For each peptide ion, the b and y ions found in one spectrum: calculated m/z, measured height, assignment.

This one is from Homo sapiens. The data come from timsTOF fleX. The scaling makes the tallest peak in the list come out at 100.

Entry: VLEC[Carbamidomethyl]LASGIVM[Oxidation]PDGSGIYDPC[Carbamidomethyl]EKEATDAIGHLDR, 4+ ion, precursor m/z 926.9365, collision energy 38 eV
m/z: 502.233 RelativeIntensity: 100 ion: b4 | m/z: 534.775 RelativeIntensity: 47 ion: y10^2 | m/z: 597.310 RelativeIntensity: 18 ion: y5 | m/z: 615.317 RelativeIntensity: 20 ion: b5 | m/z: 686.354 RelativeIntensity: 52 ion: b6 | m/z: 710.394 RelativeIntensity: 57 ion: y6 | m/z: 773.386 RelativeIntensity: 31 ion: b7 | m/z: 781.432 RelativeIntensity: 7 ion: y7 |
m/z: 830.408 RelativeIntensity: 49 ion: b8 | m/z: 856.407 RelativeIntensity: 78 ion: y15^2 | m/z: 896.458 RelativeIntensity: 36 ion: y8 | m/z: 943.492 RelativeIntensity: 15 ion: b9 | m/z: 995.452 RelativeIntensity: 49 ion: y17^2 | m/z: 997.506 RelativeIntensity: 51 ion: y9 | m/z: 1042.560 RelativeIntensity: 7 ion: b10 | m/z: 1051.994 RelativeIntensity: 44 ion: y18^2 |
m/z: 1068.543 RelativeIntensity: 13 ion: y10 | m/z: 1080.505 RelativeIntensity: 61 ion: y19^2 | m/z: 1124.021 RelativeIntensity: 14 ion: y20^2 | m/z: 1152.532 RelativeIntensity: 44 ion: y21^2 | m/z: 1189.596 RelativeIntensity: 30 ion: b11 | m/z: 1197.586 RelativeIntensity: 14 ion: y11 | m/z: 1210.045 RelativeIntensity: 25 ion: y22^2 | m/z: 1258.572 RelativeIntensity: 29 ion: y23^2 |
m/z: 1381.623 RelativeIntensity: 34 ion: y25^2

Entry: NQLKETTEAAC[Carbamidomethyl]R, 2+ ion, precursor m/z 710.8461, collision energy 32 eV
m/z: 243.109 RelativeIntensity: 73 ion: b2 | m/z: 356.193 RelativeIntensity: 96 ion: b3 | m/z: 707.314 RelativeIntensity: 49 ion: y6 | m/z: 714.378 RelativeIntensity: 70 ion: b6 | m/z: 808.362 RelativeIntensity: 100 ion: y7 | m/z: 937.404 RelativeIntensity: 77 ion: y8 | m/z: 944.468 RelativeIntensity: 66 ion: b8 | m/z: 1015.505 RelativeIntensity: 55 ion: b9 |
m/z: 1065.499 RelativeIntensity: 75 ion: y9 | m/z: 1178.583 RelativeIntensity: 82 ion: y10

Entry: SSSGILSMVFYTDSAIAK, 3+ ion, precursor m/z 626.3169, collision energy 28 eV
m/z: 319.125 RelativeIntensity: 32 ion: b4 | m/z: 432.209 RelativeIntensity: 34 ion: b5 | m/z: 434.724 RelativeIntensity: 61 ion: y8^2 | m/z: 489.303 RelativeIntensity: 35 ion: y5 | m/z: 604.330 RelativeIntensity: 43 ion: y6 | m/z: 623.313 RelativeIntensity: 30 ion: y11^2 | m/z: 632.325 RelativeIntensity: 44 ion: b7 | m/z: 705.378 RelativeIntensity: 60 ion: y7 |
m/z: 763.365 RelativeIntensity: 32 ion: b8 | m/z: 862.434 RelativeIntensity: 26 ion: b9 | m/z: 868.441 RelativeIntensity: 100 ion: y8 | m/z: 1009.502 RelativeIntensity: 26 ion: b10 | m/z: 1015.509 RelativeIntensity: 8 ion: y9

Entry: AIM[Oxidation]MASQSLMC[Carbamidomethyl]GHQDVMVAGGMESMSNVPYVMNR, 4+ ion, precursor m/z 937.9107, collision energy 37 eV
m/z: 289.162 RelativeIntensity: 34 ion: y2 | m/z: 390.197 RelativeIntensity: 98 ion: y6^2 | m/z: 420.202 RelativeIntensity: 82 ion: y3 | m/z: 519.271 RelativeIntensity: 49 ion: y4 | m/z: 682.334 RelativeIntensity: 55 ion: y5 | m/z: 749.332 RelativeIntensity: 49 ion: b7 | m/z: 779.387 RelativeIntensity: 100 ion: y6 | m/z: 871.887 RelativeIntensity: 51 ion: y16^2 |
m/z: 878.455 RelativeIntensity: 12 ion: y7 | m/z: 954.401 RelativeIntensity: 71 ion: b17^2 | m/z: 992.498 RelativeIntensity: 27 ion: y8 | m/z: 1003.935 RelativeIntensity: 88 ion: b18^2 | m/z: 1039.453 RelativeIntensity: 65 ion: b19^2 | m/z: 1079.530 RelativeIntensity: 55 ion: y9 | m/z: 1161.995 RelativeIntensity: 49 ion: b22^2 | m/z: 1226.516 RelativeIntensity: 46 ion: b23^2 |
m/z: 1426.645 RelativeIntensity: 10 ion: y12 | m/z: 1485.624 RelativeIntensity: 66 ion: b28^2

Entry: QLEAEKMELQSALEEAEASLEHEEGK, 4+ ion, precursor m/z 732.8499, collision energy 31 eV
m/z: 371.193 RelativeIntensity: 59 ion: b3 | m/z: 464.722 RelativeIntensity: 73 ion: y8^2 | m/z: 480.229 RelativeIntensity: 53 ion: b8^2 | m/z: 564.762 RelativeIntensity: 46 ion: y10^2 | m/z: 571.272 RelativeIntensity: 86 ion: b5 | m/z: 599.278 RelativeIntensity: 35 ion: y5 | m/z: 600.281 RelativeIntensity: 59 ion: y11^2 | m/z: 600.800 RelativeIntensity: 45 ion: b10^2 |
m/z: 664.802 RelativeIntensity: 59 ion: y12^2 | m/z: 728.321 RelativeIntensity: 100 ion: y6 | m/z: 729.323 RelativeIntensity: 58 ion: y13^2 | m/z: 785.865 RelativeIntensity: 66 ion: y14^2 | m/z: 821.384 RelativeIntensity: 87 ion: y15^2 | m/z: 841.405 RelativeIntensity: 8 ion: y7 | m/z: 864.900 RelativeIntensity: 43 ion: y16^2 | m/z: 865.419 RelativeIntensity: 38 ion: b15^2 |
m/z: 928.437 RelativeIntensity: 8 ion: y8 | m/z: 928.929 RelativeIntensity: 43 ion: y17^2 | m/z: 959.450 RelativeIntensity: 40 ion: b8 | m/z: 985.471 RelativeIntensity: 58 ion: y18^2 | m/z: 999.474 RelativeIntensity: 26 ion: y9 | m/z: 1072.534 RelativeIntensity: 21 ion: b9 | m/z: 1128.517 RelativeIntensity: 8 ion: y10 | m/z: 1199.554 RelativeIntensity: 37 ion: y11 |
m/z: 1200.593 RelativeIntensity: 27 ion: b10 | m/z: 1328.596 RelativeIntensity: 20 ion: y12

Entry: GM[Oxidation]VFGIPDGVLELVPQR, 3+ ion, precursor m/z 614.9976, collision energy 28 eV
m/z: 400.230 RelativeIntensity: 55 ion: y3 | m/z: 499.299 RelativeIntensity: 100 ion: y4 | m/z: 508.222 RelativeIntensity: 34 ion: b5 | m/z: 611.843 RelativeIntensity: 100 ion: y11^2 | m/z: 612.383 RelativeIntensity: 64 ion: y5 | m/z: 621.307 RelativeIntensity: 49 ion: b6 | m/z: 741.425 RelativeIntensity: 56 ion: y6 | m/z: 854.509 RelativeIntensity: 62 ion: y7 |
m/z: 890.408 RelativeIntensity: 74 ion: b9 | m/z: 989.476 RelativeIntensity: 77 ion: b10 | m/z: 1102.560 RelativeIntensity: 52 ion: b11 | m/z: 1125.626 RelativeIntensity: 40 ion: y10

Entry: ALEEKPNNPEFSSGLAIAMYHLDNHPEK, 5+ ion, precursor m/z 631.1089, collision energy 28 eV
m/z: 373.208 RelativeIntensity: 46 ion: y3 | m/z: 448.727 RelativeIntensity: 66 ion: b8^2 | m/z: 495.244 RelativeIntensity: 40 ion: y8^2 | m/z: 561.775 RelativeIntensity: 72 ion: b10^2 | m/z: 571.309 RelativeIntensity: 40 ion: b5 | m/z: 576.775 RelativeIntensity: 57 ion: y9^2 | m/z: 624.310 RelativeIntensity: 44 ion: y5 | m/z: 635.309 RelativeIntensity: 49 ion: b11^2 |
m/z: 642.296 RelativeIntensity: 50 ion: y10^2 | m/z: 677.814 RelativeIntensity: 33 ion: y11^2 | m/z: 678.825 RelativeIntensity: 42 ion: b12^2 | m/z: 734.356 RelativeIntensity: 98 ion: y12^2 | m/z: 739.337 RelativeIntensity: 55 ion: y6 | m/z: 750.852 RelativeIntensity: 54 ion: b14^2 | m/z: 769.875 RelativeIntensity: 100 ion: y13^2 | m/z: 782.404 RelativeIntensity: 49 ion: b7 |
m/z: 826.417 RelativeIntensity: 40 ion: y14^2 | m/z: 842.912 RelativeIntensity: 61 ion: b16^2 | m/z: 854.927 RelativeIntensity: 58 ion: y15^2 | m/z: 896.447 RelativeIntensity: 33 ion: b8 | m/z: 898.443 RelativeIntensity: 42 ion: y16^2 | m/z: 899.455 RelativeIntensity: 13 ion: b17^2 | m/z: 941.959 RelativeIntensity: 46 ion: y17^2 | m/z: 989.480 RelativeIntensity: 54 ion: y8 |
m/z: 1015.494 RelativeIntensity: 7 ion: y18^2 | m/z: 1080.015 RelativeIntensity: 31 ion: y19^2 | m/z: 1122.543 RelativeIntensity: 19 ion: b10 | m/z: 1283.584 RelativeIntensity: 8 ion: y10

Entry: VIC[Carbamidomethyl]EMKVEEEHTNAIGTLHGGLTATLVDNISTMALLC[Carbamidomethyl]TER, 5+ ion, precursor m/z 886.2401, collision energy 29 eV
m/z: 547.770 RelativeIntensity: 75 ion: y9^2 | m/z: 565.240 RelativeIntensity: 37 ion: y4 | m/z: 591.286 RelativeIntensity: 43 ion: y10^2 | m/z: 624.286 RelativeIntensity: 47 ion: b10^2 | m/z: 678.324 RelativeIntensity: 20 ion: y5 | m/z: 791.408 RelativeIntensity: 44 ion: y6 | m/z: 862.445 RelativeIntensity: 47 ion: y7 | m/z: 892.421 RelativeIntensity: 100 ion: b15^2 |
m/z: 993.486 RelativeIntensity: 37 ion: y8 | m/z: 1181.565 RelativeIntensity: 30 ion: y10

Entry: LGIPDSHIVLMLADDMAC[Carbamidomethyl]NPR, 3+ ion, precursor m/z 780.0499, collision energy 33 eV
m/z: 284.197 RelativeIntensity: 44 ion: b3 | m/z: 386.215 RelativeIntensity: 51 ion: y3 | m/z: 417.229 RelativeIntensity: 14 ion: b8^2 | m/z: 523.306 RelativeIntensity: 21 ion: b10^2 | m/z: 525.211 RelativeIntensity: 68 ion: y9^2 | m/z: 546.245 RelativeIntensity: 60 ion: y4 | m/z: 588.826 RelativeIntensity: 60 ion: b11^2 | m/z: 617.282 RelativeIntensity: 53 ion: y5 |
m/z: 645.368 RelativeIntensity: 32 ion: b12^2 | m/z: 647.273 RelativeIntensity: 75 ion: y11^2 | m/z: 680.886 RelativeIntensity: 67 ion: b13^2 | m/z: 703.815 RelativeIntensity: 38 ion: y12^2 | m/z: 720.367 RelativeIntensity: 29 ion: b7 | m/z: 748.323 RelativeIntensity: 81 ion: y6 | m/z: 795.913 RelativeIntensity: 55 ion: b15^2 | m/z: 833.452 RelativeIntensity: 48 ion: b8 |
m/z: 861.434 RelativeIntensity: 50 ion: b16^2 | m/z: 863.350 RelativeIntensity: 47 ion: y7 | m/z: 896.952 RelativeIntensity: 49 ion: b17^2 | m/z: 932.520 RelativeIntensity: 24 ion: b9 | m/z: 976.968 RelativeIntensity: 34 ion: b18^2 | m/z: 978.377 RelativeIntensity: 40 ion: y8 | m/z: 1027.976 RelativeIntensity: 77 ion: y18^2 | m/z: 1045.604 RelativeIntensity: 62 ion: b10 |
m/z: 1049.414 RelativeIntensity: 100 ion: y9 | m/z: 1162.498 RelativeIntensity: 45 ion: y10 | m/z: 1176.645 RelativeIntensity: 35 ion: b11 | m/z: 1289.729 RelativeIntensity: 41 ion: b12 | m/z: 1293.538 RelativeIntensity: 23 ion: y11 | m/z: 1590.820 RelativeIntensity: 24 ion: b15

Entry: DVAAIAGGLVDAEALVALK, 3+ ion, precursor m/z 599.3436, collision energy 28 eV
m/z: 286.140 RelativeIntensity: 48 ion: b3 | m/z: 331.234 RelativeIntensity: 76 ion: y3 | m/z: 430.302 RelativeIntensity: 33 ion: y4 | m/z: 465.269 RelativeIntensity: 89 ion: y9^2 | m/z: 470.261 RelativeIntensity: 54 ion: b5 | m/z: 543.386 RelativeIntensity: 60 ion: y5 | m/z: 598.320 RelativeIntensity: 30 ion: b7 | m/z: 614.424 RelativeIntensity: 97 ion: y6 |
m/z: 655.341 RelativeIntensity: 61 ion: b8 | m/z: 743.466 RelativeIntensity: 100 ion: y7 | m/z: 755.946 RelativeIntensity: 51 ion: y16^2 | m/z: 768.425 RelativeIntensity: 35 ion: b9 | m/z: 814.503 RelativeIntensity: 41 ion: y8 | m/z: 929.530 RelativeIntensity: 34 ion: y9 | m/z: 982.520 RelativeIntensity: 50 ion: b11 | m/z: 1028.599 RelativeIntensity: 63 ion: y10 |
m/z: 1053.557 RelativeIntensity: 10 ion: b12 | m/z: 1255.726 RelativeIntensity: 30 ion: y13 | m/z: 1326.763 RelativeIntensity: 12 ion: y14

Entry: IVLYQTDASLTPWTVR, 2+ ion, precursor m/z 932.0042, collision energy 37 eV
m/z: 274.187 RelativeIntensity: 45 ion: y2 | m/z: 326.244 RelativeIntensity: 18 ion: b3 | m/z: 375.235 RelativeIntensity: 31 ion: y3 | m/z: 489.307 RelativeIntensity: 47 ion: b4 | m/z: 561.314 RelativeIntensity: 36 ion: y4 | m/z: 617.366 RelativeIntensity: 19 ion: b5 | m/z: 658.367 RelativeIntensity: 100 ion: y5 | m/z: 718.413 RelativeIntensity: 22 ion: b6 |
m/z: 759.415 RelativeIntensity: 82 ion: y6 | m/z: 833.440 RelativeIntensity: 30 ion: b7 | m/z: 872.499 RelativeIntensity: 28 ion: y7 | m/z: 904.477 RelativeIntensity: 43 ion: b8 | m/z: 959.531 RelativeIntensity: 43 ion: y8 | m/z: 991.509 RelativeIntensity: 28 ion: b9 | m/z: 1030.568 RelativeIntensity: 43 ion: y9 | m/z: 1104.594 RelativeIntensity: 67 ion: b10 |
m/z: 1145.595 RelativeIntensity: 17 ion: y10 | m/z: 1205.641 RelativeIntensity: 40 ion: b11 | m/z: 1246.643 RelativeIntensity: 49 ion: y11